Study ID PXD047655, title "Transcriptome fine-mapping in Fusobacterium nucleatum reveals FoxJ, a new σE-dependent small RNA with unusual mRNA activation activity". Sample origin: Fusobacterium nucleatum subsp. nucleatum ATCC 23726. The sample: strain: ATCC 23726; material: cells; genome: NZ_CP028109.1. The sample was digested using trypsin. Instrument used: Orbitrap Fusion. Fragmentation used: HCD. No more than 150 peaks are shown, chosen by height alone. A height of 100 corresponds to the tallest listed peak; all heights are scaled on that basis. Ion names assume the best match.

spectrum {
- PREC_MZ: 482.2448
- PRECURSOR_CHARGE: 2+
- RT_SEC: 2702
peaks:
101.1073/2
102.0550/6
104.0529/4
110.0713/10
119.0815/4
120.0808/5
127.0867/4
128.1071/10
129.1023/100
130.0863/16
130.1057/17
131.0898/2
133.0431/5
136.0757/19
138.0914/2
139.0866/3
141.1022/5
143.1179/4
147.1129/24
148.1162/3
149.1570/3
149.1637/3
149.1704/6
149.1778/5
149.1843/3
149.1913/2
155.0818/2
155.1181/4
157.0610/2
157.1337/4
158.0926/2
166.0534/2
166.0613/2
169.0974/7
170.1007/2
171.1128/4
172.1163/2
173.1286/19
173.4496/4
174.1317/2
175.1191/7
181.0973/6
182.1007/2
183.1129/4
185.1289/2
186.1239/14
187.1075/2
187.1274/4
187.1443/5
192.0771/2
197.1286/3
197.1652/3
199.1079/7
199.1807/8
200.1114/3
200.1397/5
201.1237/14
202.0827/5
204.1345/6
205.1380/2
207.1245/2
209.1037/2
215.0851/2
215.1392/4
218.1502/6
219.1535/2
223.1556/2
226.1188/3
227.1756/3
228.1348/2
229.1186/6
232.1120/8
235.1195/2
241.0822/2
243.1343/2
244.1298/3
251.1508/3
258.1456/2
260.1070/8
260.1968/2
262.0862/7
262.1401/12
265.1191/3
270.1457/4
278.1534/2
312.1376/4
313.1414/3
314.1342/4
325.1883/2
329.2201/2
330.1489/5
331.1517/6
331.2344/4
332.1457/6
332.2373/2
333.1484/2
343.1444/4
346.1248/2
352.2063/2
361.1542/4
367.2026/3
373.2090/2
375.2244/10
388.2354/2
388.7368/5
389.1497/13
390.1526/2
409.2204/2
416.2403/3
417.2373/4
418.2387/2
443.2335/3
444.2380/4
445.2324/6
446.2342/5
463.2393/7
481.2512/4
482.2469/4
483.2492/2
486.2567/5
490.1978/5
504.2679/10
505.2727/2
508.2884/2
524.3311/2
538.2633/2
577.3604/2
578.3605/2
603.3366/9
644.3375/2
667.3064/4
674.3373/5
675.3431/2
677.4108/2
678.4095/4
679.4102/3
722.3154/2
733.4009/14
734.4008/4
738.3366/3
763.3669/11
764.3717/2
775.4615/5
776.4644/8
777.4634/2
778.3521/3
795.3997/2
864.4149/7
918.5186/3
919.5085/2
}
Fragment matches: [(147.1129, "y_1"), (262.1401, "y_2"), (375.2244, "y_3"), (504.2679, "y_4"), (603.3366, "y_5"), (763.3669, "y_6"), (864.4149, "y_7"), (201.1237, "b_2"), (361.1542, "b_3"), (129.1023, "y_1-H2O"), (130.0863, "y_1-NH3"), (244.1298, "y_2-H2O"), (486.2567, "y_4-H2O"), (183.1129, "b_2-H2O"), (343.1444, "b_3-H2O"), (173.1286, "a_2"), (482.2469, "precursor++"), (389.1497, "int(C[Carbamidomethyl]VE)"), (490.1978, "int(TC[Carbamidomethyl]VE)"), (101.1073, "imm(K)"), (102.0550, "imm(E)"), (133.0431, "imm(C(cam))"), (130.1057, "y_1-H2O M+1"), (131.0898, "y_1-NH3 M+1"), (148.1162, "y_1 M+1"), (174.1317, "a_2 M+1"), (390.1526, "int(C[Carbamidomethyl]VE) M+1"), (505.2727, "y_4 M+1"), (764.3717, "y_6 M+1")]
Candidate: VTC[Carbamidomethyl]VEIDK - secure, 99%
Modifications: carbamidomethylation on C3
Elemental formula: C40H70N10O15S
Monoisotopic mass: 962.4743 Da
Precursor error: +0.8 ppm
Backbone bonds with an ion: 7 of 7
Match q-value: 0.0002
From protein: Ribosomal RNA small subunit methyltransferase A (ksgA, D5RFY6)
Protein positions: 57-64
Observed mass: 962.475 Da